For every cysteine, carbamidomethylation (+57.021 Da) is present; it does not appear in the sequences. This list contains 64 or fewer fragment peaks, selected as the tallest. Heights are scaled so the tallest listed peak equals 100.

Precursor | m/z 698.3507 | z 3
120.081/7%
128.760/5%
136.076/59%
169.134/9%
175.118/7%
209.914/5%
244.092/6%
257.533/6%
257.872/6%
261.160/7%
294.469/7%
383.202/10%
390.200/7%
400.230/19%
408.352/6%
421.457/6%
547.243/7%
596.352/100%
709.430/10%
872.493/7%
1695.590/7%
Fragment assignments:
mz,ion
175.118,y1
400.230,y3
596.352,y5
709.430,y6
872.493,y7
261.160,b2
390.200,b3
383.202,y3-NH3
244.092,internal DQ
120.081,imm(F)
136.076,imm(Y)
Call: IFELM[+15.9949]DNVDQYIPVPQR
Match confidence: 90%
Competing matches: none in contention
Modified residues: oxidation on M5
Precursor mass error: +0.2 ppm
Explained intensity: 79%
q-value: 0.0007
Order not shown by the fragments: I1-F2, L4-Q10, P13-V14, P15-Q16

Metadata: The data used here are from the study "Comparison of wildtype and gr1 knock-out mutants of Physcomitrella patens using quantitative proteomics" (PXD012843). This one is from Physcomitrium patens. Conditions of this sample: material: protonema; treatment: high light; time: 1 h; mixed genotypes: wild type background (plastid roGFP2 sensor line) and gr1 knockout. Proteolysis: trypsin. Mass spectrometer: Q Exactive. Fragmentation method: HCD.